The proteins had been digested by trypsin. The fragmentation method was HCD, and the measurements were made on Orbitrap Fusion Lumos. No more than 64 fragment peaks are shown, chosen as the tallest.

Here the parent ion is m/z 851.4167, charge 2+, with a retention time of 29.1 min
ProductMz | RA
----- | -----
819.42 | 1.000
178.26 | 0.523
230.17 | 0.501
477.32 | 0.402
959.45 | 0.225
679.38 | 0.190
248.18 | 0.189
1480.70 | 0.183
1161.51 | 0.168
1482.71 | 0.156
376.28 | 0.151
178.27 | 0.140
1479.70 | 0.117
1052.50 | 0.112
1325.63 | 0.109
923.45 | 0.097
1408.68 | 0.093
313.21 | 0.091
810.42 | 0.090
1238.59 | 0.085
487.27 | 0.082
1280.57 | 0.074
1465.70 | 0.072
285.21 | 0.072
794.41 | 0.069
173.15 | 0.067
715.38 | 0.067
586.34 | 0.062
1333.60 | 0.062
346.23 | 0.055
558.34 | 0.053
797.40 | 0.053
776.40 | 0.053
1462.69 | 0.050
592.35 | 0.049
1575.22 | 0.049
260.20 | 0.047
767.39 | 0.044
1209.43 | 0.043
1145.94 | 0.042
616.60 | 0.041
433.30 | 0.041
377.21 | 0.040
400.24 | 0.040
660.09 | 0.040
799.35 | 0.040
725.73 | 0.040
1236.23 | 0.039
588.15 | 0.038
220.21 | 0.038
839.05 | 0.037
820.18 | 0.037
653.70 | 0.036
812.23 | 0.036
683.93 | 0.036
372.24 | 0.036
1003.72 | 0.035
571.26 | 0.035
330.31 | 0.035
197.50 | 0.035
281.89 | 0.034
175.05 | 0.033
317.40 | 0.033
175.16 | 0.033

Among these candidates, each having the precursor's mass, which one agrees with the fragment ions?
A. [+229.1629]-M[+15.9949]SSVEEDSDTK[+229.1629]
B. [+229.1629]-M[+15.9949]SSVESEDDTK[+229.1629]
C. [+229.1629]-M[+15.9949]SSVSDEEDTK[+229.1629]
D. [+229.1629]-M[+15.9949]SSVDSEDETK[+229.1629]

Pick A, [+229.1629]-M[+15.9949]SSVEEDSDTK[+229.1629]. Series b and y, matched ions: 10 for A, 8 for B, 7 for C and 6 for D.

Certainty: confident
Peak assignments: 230.17 intact tag | 376.28 y1 | 377.21 b1 | 400.24 b2-CH4SO | 477.32 y2 | 487.27 b3-CH4SO | 586.34 b4-CH4SO | 592.35 y3 | 679.38 y4 | 715.38 b5-CH4SO | 776.40 y5-H2O | 794.41 y5 | 819.42 precursor-CH4SO^2 | 923.45 y6 | 959.45 b7-CH4SO | 1052.50 y7 | 1161.51 b9-CH4SO | 1238.59 y9 | 1325.63 y10